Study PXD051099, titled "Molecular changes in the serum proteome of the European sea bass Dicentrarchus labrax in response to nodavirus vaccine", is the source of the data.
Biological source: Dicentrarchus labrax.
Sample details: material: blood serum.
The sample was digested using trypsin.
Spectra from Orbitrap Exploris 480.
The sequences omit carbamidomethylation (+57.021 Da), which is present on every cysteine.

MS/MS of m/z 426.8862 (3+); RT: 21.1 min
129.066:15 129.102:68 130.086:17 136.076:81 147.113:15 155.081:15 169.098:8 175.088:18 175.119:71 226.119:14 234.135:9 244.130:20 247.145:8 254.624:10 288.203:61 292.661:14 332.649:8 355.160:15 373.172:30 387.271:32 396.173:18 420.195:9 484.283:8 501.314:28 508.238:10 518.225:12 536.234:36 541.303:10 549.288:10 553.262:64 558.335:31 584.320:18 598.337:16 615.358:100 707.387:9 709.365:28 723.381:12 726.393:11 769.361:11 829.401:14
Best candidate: KDEYQGGNVIR
Confidence: 99%
Mods: none
Theoretical neutral mass: 1277.6364 Da
Backbone bonds with an ion: 9 of 10
Precursor neutral mass: 1277.637 Da
Order not shown by the fragments: K1-D2
Assignments: 136.076 Y immonium | 175.119 y1 | 226.119 b2-H2O | 244.130 b2 | 288.203 y2 | 332.649 b5++ | 355.160 b3-H2O | 373.172 b3 | 387.271 y3 | 484.283 y4-NH3 | 501.314 y4 | 508.238 a4 | 518.225 b4-H2O | 536.234 b4 | 558.335 y5 | 615.358 y6 | 726.393 y7-NH3